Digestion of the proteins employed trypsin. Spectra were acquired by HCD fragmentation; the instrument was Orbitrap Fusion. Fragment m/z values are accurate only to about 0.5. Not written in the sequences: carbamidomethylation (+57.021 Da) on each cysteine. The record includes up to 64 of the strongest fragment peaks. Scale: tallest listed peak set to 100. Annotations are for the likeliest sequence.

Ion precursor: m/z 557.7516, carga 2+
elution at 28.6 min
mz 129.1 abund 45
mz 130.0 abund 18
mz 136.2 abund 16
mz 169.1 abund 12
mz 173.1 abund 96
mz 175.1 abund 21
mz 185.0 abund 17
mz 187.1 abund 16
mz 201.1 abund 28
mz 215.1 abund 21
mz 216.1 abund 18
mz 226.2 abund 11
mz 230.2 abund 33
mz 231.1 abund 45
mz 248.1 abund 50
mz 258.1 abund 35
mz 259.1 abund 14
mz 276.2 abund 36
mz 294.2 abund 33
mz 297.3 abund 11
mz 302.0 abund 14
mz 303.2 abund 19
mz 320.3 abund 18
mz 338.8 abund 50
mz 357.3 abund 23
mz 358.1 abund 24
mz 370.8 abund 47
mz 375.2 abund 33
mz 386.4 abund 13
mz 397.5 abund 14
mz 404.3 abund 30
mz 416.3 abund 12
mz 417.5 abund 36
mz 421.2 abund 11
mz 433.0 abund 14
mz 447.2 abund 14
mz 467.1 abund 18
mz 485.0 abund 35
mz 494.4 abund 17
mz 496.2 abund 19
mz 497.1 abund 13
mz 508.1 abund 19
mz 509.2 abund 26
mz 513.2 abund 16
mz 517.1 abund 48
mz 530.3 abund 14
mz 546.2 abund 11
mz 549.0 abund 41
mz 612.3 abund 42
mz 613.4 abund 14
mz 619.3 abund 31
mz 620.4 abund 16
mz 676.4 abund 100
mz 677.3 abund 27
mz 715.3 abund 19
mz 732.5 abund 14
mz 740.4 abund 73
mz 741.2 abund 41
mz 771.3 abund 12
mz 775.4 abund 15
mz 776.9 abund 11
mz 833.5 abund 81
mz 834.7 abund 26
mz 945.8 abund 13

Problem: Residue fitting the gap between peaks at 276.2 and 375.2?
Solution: Gap of 99.0 observed, consistent with residue mass 99.1 for valine (V).

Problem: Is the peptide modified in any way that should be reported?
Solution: Yes, the peptide is modified: oxidation on M5 and oxidation on M8.

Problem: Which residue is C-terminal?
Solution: The residue is lysine (K).

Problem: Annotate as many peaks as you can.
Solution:
294.2  y2 +M(+15.99)K
496.2  y4 +SD
740.4  y6 +PM(+15.99)
370.8  y6(2+)
276.2  b2 +QF
375.2  b3 +V
619.3  b5 +PM(+15.99)
129.1  y1-H2O
258.1  b2-H2O
357.3  b3-H2O
248.1  a2
549.0  prec-H2O(2+)
620.4  b5 isotope
741.2  y6 isotope

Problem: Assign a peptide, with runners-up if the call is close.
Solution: QFVPM(+15.99)SDM(+15.99)K (confidence 98%)

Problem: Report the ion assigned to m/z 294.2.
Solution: m/z 294.2 is assigned as y2, that is, the last 2 residues (MK), charge 1+.

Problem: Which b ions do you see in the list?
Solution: b2, b3 and b5.

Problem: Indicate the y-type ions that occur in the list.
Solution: y2, y4 and y6.